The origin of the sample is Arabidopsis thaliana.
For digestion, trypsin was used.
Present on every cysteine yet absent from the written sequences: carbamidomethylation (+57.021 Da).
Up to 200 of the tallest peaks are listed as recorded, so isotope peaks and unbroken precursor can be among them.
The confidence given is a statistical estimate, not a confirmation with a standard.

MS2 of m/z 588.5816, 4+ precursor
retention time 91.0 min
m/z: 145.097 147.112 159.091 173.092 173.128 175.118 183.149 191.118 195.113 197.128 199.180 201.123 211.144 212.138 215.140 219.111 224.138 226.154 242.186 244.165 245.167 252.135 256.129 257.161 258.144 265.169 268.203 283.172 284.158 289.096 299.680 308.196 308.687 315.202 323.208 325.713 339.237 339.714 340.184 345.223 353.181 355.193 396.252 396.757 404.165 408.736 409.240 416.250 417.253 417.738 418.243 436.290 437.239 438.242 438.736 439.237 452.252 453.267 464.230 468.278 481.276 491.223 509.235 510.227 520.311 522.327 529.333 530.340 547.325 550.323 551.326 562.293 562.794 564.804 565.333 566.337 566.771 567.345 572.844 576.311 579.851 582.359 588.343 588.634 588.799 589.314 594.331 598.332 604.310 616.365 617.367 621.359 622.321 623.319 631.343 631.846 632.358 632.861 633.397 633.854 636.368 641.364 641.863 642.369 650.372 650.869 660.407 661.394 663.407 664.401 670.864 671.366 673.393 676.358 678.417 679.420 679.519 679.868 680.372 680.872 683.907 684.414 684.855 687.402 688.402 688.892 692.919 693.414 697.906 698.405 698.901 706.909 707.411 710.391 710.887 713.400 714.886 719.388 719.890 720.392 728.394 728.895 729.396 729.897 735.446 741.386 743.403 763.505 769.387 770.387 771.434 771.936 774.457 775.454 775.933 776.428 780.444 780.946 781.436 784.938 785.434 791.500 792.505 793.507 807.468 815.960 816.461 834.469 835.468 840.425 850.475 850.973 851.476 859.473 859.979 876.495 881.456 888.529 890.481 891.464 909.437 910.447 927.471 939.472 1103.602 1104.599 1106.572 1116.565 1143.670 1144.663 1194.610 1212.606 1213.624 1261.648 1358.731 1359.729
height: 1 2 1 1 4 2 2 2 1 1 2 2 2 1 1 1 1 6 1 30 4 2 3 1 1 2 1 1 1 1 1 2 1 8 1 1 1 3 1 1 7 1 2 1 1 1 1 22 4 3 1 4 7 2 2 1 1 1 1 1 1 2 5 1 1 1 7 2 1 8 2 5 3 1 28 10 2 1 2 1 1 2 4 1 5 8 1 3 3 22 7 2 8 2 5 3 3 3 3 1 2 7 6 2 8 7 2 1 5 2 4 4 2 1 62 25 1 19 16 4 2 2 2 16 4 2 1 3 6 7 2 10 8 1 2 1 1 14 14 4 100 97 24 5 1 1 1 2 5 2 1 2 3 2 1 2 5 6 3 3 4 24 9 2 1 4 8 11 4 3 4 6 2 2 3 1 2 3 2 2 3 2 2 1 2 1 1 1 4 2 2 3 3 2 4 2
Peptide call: none found
Neutral mass: 2350.297 Da